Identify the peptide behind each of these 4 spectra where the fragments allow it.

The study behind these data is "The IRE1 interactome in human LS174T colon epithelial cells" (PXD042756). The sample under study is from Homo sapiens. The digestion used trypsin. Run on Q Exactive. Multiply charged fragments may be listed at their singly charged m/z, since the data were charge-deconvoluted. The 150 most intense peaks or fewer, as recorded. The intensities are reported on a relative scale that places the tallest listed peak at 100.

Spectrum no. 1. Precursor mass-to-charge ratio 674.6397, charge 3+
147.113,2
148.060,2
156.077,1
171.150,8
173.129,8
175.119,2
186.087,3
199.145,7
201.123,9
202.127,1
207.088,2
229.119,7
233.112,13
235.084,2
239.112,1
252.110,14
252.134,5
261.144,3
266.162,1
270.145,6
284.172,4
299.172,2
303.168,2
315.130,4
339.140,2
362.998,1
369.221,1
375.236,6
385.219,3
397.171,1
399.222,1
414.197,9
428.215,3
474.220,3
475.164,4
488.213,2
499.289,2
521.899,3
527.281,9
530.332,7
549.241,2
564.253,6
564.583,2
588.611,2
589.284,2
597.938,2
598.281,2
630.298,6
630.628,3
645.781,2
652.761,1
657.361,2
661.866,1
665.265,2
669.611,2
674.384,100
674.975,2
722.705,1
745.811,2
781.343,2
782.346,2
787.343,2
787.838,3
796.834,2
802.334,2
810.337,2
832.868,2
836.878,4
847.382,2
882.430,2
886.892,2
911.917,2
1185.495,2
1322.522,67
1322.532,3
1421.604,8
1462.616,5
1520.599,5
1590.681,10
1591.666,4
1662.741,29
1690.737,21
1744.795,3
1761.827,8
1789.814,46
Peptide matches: no reliable match

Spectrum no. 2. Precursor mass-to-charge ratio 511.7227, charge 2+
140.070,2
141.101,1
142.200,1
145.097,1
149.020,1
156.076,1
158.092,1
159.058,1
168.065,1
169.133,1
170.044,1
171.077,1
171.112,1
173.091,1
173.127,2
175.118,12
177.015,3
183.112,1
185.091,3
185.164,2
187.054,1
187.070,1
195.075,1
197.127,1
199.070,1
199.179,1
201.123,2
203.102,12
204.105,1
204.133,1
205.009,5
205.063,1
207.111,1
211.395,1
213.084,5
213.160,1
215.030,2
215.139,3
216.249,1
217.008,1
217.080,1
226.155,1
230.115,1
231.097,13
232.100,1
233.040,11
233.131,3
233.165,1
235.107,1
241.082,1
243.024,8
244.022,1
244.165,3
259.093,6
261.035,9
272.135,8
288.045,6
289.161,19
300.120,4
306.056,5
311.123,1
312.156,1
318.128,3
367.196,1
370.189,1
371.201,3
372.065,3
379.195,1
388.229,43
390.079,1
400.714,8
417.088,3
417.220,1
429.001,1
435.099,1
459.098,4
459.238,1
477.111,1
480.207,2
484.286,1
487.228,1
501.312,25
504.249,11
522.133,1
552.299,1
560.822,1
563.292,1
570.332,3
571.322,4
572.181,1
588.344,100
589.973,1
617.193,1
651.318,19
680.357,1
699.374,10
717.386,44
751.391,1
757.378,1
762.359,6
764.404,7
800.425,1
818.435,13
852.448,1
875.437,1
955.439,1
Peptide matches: unassigned

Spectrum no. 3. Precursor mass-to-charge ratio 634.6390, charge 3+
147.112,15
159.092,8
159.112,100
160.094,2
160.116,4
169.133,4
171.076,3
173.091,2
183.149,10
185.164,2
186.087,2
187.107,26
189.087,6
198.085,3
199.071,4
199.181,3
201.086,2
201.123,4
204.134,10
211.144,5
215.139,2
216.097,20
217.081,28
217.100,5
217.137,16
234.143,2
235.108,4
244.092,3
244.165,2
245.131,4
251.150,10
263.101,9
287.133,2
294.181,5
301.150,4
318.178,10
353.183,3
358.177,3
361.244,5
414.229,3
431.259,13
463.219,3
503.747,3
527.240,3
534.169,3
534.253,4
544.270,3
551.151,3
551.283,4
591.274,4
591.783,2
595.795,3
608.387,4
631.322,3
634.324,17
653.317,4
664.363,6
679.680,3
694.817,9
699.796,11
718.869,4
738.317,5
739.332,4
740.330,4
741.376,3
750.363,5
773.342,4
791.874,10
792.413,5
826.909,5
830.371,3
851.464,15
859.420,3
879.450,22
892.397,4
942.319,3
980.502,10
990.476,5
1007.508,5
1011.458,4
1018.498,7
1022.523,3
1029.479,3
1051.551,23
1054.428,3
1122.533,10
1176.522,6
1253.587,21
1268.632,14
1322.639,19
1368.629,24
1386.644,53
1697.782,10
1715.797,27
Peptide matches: not identified

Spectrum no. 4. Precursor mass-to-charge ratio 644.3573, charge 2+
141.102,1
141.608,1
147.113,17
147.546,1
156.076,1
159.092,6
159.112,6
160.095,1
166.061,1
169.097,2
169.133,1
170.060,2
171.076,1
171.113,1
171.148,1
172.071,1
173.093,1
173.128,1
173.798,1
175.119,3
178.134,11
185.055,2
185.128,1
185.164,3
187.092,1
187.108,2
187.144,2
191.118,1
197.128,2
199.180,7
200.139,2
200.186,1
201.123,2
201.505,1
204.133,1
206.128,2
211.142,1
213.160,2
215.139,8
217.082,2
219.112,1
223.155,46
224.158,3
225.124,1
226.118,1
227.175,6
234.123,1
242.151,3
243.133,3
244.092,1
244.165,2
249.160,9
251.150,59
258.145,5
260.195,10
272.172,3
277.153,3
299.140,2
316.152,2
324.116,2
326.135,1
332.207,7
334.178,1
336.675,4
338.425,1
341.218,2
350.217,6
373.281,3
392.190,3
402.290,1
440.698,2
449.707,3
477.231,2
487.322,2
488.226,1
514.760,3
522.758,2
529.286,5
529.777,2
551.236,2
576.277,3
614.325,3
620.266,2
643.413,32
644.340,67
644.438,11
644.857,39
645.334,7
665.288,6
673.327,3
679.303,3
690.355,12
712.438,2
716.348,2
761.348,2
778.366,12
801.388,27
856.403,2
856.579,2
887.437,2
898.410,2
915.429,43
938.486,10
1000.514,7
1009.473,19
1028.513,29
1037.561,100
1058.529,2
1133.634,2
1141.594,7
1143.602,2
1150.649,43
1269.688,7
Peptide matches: unidentified